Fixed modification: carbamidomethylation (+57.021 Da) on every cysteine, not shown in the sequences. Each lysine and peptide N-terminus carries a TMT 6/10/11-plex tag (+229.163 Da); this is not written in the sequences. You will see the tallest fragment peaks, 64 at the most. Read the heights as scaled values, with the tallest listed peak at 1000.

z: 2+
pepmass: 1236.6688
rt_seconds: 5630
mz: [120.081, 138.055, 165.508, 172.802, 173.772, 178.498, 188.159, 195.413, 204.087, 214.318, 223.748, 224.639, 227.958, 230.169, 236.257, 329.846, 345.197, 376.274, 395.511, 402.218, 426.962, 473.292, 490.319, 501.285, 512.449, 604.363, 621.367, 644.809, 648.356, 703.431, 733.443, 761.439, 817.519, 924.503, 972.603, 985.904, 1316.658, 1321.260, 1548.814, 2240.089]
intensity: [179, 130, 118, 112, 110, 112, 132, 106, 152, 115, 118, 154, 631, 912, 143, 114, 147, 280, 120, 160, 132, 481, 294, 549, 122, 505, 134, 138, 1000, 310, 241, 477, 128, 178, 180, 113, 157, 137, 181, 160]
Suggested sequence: DGVFIYFEDNAGVIVNNK (confidence 90%)
Modified residues: only the fixed ones
Theoretical neutral mass: 2471.3102 Da
Mass error: +5.2 ppm
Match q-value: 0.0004
Order not fixed by the main ion series: F7-A11, G12-I14
Peaks accounted for:
ion	m/z
b4+	648.356
cleaved tag	230.169
b3+	501.285
y3+	604.363
a3+	473.292
b5+	761.439
y4+	703.431
y2+	490.319
y1+	376.274
a5+	733.443
y12+	1548.814
y7+	972.603
imm F	120.081
b6+	924.503
b2+	402.218
b1+	345.197

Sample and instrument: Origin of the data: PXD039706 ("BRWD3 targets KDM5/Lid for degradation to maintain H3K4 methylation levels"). The sample under study is from Drosophila melanogaster. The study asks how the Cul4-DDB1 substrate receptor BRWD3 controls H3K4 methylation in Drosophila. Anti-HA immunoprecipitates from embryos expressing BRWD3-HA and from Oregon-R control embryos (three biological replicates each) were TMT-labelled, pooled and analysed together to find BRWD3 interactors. Peptides were produced with trypsin as the protease. For these measurements the instrument was Orbitrap Fusion and fragmentation was done by HCD.